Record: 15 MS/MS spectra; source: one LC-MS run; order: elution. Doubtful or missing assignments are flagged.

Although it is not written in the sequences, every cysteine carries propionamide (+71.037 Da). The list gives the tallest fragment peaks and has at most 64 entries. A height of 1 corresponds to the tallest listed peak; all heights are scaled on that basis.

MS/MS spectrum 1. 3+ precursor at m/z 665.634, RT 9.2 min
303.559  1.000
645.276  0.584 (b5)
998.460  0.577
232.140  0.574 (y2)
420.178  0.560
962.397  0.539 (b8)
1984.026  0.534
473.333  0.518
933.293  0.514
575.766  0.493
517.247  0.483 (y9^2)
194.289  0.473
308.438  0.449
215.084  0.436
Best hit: RMQNDTTDNETAEKEGR 60%

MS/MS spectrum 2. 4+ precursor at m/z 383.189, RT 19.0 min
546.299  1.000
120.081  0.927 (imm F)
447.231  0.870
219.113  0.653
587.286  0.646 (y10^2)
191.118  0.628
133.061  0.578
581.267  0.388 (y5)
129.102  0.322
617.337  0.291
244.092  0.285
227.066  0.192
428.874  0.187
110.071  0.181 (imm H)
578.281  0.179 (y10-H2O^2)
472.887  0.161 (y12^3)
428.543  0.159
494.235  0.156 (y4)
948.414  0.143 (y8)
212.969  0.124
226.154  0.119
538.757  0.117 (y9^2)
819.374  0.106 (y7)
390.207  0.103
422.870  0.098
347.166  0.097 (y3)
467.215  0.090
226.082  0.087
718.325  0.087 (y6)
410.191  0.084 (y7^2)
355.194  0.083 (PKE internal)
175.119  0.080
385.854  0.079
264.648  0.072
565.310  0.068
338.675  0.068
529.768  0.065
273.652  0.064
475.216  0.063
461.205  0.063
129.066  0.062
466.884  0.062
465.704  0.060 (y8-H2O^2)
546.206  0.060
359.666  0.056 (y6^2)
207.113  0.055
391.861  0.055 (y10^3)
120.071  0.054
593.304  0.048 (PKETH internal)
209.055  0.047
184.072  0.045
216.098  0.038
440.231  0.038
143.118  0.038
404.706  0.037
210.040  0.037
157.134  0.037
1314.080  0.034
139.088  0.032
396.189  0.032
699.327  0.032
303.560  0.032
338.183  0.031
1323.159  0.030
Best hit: IDQPKETHSFGRD 99%

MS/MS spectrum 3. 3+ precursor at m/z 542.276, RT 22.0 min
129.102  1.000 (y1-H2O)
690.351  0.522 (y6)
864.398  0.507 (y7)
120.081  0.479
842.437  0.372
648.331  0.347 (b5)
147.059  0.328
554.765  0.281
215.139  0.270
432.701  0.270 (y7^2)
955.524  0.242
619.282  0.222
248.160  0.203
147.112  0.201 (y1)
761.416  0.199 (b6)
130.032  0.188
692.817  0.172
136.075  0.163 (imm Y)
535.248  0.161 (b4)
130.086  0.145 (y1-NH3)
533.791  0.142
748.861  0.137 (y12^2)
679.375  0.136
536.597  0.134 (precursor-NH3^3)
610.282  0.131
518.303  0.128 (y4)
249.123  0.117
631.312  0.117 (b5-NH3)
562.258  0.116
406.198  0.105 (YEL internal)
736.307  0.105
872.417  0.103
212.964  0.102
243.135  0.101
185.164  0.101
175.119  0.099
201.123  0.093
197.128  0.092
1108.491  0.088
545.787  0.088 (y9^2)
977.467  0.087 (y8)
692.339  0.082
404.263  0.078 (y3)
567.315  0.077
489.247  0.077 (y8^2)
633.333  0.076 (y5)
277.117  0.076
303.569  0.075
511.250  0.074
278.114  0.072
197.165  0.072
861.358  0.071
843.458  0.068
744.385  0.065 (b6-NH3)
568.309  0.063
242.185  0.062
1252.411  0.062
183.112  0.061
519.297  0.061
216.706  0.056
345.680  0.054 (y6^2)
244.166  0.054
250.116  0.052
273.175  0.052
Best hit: KNYELLCGDNTRK 99%

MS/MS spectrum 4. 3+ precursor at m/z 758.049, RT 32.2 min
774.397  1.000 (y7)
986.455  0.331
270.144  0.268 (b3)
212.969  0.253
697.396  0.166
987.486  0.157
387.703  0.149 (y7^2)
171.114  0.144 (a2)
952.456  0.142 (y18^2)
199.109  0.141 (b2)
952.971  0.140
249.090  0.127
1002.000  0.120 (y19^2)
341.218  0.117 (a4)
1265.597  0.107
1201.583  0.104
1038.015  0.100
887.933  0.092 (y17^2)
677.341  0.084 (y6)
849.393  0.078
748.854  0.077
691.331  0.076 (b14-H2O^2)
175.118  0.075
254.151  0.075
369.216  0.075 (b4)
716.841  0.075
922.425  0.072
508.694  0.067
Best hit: TPAVEESGKEGSLNVPTQETAK 90%

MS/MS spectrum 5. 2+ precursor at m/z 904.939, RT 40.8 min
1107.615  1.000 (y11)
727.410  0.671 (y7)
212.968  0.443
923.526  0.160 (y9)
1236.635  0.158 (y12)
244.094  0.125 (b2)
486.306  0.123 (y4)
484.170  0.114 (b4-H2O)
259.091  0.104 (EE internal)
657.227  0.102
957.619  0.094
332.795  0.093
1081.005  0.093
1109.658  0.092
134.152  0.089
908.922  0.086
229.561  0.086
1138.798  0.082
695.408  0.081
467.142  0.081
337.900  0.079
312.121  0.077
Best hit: ENEEAEPSPVPGSPTLR 90%

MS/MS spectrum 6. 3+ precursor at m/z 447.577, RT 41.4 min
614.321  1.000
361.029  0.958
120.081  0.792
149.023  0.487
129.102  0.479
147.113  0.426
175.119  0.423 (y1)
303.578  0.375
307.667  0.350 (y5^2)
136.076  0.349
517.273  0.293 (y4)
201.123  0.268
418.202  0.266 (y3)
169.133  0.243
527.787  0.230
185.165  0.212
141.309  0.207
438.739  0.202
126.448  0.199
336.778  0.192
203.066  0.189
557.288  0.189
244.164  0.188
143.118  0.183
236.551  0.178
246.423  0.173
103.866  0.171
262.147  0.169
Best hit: VSNLEALPVNER 90%

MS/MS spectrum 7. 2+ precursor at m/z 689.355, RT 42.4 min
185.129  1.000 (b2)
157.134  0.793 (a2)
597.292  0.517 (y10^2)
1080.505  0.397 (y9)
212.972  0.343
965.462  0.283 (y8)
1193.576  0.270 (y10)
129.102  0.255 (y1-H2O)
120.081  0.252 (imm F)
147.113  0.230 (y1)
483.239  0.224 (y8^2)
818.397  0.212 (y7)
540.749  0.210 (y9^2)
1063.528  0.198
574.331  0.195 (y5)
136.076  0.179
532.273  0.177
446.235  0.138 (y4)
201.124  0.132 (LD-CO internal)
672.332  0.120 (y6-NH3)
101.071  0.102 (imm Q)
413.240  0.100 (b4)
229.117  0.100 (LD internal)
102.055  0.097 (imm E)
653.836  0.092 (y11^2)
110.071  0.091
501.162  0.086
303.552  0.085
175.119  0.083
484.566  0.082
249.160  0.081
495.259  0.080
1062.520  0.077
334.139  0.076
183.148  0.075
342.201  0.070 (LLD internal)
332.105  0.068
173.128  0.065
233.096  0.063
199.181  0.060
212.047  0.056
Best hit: ALLDFEDKNGQK 99%

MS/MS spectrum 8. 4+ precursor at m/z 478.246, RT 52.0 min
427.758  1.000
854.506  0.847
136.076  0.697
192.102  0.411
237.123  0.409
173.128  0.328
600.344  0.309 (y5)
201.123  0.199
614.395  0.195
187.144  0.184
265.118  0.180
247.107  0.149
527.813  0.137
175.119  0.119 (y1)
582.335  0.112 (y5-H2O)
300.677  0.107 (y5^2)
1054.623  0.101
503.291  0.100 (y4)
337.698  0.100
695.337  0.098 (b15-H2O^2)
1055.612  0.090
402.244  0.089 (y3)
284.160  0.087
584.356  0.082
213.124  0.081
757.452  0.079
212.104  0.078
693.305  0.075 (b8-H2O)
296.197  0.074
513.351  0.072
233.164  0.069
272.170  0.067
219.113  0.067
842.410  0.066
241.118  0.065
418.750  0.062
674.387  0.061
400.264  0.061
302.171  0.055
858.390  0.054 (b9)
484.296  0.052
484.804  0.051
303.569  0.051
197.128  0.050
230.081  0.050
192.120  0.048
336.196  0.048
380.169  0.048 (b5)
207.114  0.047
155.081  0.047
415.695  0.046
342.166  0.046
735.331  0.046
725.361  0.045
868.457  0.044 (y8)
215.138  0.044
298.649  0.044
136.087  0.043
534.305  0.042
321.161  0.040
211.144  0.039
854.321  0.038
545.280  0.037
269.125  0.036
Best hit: AGGHGPFSFALGPNPTVQR 90%

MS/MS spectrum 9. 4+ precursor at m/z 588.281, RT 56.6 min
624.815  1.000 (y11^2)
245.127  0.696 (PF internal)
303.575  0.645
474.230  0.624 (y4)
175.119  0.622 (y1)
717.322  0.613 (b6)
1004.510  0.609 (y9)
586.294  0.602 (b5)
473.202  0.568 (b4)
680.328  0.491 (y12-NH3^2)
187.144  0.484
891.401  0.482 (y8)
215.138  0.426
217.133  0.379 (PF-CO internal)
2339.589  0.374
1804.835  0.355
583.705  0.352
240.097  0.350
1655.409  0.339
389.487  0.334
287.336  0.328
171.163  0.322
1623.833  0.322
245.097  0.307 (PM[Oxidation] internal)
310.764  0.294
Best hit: IPM[Oxidation]DIMEQQPFLSDSKPSDR 90%

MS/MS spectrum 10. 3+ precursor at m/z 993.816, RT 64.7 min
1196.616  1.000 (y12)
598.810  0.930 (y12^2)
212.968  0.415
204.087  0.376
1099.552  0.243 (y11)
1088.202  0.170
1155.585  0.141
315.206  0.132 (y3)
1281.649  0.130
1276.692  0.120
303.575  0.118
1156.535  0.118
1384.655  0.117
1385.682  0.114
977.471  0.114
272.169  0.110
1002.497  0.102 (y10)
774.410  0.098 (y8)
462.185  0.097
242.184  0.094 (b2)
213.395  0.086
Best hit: LKLGVDQM[Oxidation]DLFGDM[Oxidation]STPPDLSSPTSPAK 60%

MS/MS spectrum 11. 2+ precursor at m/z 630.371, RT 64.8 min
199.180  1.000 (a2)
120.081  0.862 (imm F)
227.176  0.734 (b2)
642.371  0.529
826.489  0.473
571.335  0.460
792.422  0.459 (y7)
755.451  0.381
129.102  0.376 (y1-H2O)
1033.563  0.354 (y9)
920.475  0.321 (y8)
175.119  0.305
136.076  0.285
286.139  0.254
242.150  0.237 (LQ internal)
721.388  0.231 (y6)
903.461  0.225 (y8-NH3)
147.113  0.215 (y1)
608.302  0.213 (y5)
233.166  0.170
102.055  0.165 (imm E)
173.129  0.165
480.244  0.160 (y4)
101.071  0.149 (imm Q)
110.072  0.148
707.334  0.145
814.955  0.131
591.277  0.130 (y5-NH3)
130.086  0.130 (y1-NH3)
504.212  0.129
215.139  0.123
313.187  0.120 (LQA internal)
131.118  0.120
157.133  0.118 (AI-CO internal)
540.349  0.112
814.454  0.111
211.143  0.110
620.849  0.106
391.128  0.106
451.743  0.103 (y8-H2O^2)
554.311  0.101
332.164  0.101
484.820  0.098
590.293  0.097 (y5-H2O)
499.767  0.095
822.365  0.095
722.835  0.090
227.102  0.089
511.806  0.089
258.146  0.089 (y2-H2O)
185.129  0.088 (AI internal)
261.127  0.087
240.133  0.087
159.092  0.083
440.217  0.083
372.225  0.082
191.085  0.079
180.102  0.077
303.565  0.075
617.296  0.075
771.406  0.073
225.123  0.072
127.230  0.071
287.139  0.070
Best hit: LLLQAIQGFEK 99%
Probably co-isolated: GDIM[Oxidation]AIAPWIR/2 at m/z 629.84, with 175.119: y1 | 286.139: b3 | 504.212: b5 | 571.335: y4 | 617.296: b6 | 642.371: y5 | 755.451: y6 | 826.489: y7

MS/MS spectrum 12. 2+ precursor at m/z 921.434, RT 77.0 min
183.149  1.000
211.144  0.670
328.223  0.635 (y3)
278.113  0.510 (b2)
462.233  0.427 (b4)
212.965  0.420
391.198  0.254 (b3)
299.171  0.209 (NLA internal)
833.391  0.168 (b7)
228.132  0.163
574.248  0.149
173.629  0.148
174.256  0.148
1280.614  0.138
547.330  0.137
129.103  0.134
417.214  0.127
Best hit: YNLAIEESCTFGDPIV 90%

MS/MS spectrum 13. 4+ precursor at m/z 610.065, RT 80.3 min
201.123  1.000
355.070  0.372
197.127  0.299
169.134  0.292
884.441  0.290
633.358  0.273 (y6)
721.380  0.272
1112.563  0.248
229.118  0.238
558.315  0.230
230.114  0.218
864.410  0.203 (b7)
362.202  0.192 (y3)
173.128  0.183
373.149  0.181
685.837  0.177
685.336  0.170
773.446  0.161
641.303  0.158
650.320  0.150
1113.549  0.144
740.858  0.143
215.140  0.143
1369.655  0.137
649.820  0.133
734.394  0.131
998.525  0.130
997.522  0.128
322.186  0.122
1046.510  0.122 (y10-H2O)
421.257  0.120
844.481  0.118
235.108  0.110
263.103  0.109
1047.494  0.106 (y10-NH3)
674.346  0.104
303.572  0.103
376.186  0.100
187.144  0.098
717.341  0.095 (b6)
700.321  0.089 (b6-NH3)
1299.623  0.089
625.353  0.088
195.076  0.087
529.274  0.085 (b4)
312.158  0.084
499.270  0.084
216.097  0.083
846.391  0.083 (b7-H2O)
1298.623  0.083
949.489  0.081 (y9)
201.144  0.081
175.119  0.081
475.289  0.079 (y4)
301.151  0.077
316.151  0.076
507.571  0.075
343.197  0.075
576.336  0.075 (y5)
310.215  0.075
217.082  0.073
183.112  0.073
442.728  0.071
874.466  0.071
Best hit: WTLQMGFPVITVDTNTGTISQK 90%

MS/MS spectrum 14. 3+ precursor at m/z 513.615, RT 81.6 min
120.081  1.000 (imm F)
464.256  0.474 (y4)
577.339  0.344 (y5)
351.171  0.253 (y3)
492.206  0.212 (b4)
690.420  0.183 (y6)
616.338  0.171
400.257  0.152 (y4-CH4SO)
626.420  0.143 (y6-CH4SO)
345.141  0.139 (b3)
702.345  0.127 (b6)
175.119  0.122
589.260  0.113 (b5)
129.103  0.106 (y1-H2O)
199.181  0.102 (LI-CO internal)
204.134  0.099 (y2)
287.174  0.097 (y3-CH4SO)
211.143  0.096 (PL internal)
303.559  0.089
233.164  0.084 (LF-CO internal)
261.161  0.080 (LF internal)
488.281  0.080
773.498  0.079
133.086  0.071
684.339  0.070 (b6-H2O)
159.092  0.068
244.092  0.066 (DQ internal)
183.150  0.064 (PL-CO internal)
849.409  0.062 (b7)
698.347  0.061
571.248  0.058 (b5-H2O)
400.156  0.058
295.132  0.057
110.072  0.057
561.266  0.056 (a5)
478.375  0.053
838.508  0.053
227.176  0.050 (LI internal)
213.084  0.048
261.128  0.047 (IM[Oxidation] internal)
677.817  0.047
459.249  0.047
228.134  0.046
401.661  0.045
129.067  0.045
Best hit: TDQFPLFLIIM[Oxidation]GK 99%

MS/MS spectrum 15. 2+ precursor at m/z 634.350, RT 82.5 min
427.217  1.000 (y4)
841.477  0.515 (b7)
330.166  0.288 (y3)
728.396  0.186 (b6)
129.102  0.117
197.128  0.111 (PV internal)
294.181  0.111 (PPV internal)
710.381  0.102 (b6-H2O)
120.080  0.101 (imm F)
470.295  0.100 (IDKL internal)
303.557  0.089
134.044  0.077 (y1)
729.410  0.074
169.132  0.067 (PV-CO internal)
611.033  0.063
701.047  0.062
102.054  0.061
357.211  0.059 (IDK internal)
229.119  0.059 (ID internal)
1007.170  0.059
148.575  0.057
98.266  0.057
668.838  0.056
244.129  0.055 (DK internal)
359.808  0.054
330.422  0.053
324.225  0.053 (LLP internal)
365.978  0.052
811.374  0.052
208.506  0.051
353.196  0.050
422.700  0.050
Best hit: [Gln->pyro-Glu]-QFIDKLLPPVD 90%

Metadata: Taxon: Bos taurus. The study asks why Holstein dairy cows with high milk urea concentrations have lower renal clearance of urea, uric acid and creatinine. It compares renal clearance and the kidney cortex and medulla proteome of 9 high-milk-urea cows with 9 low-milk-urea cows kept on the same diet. The sample: strain: German Holstein; material: kidney cortex and medulla; medium: total mixed ration, 15% crude protein. Digestion was done with trypsin. MS used: Q Exactive HF.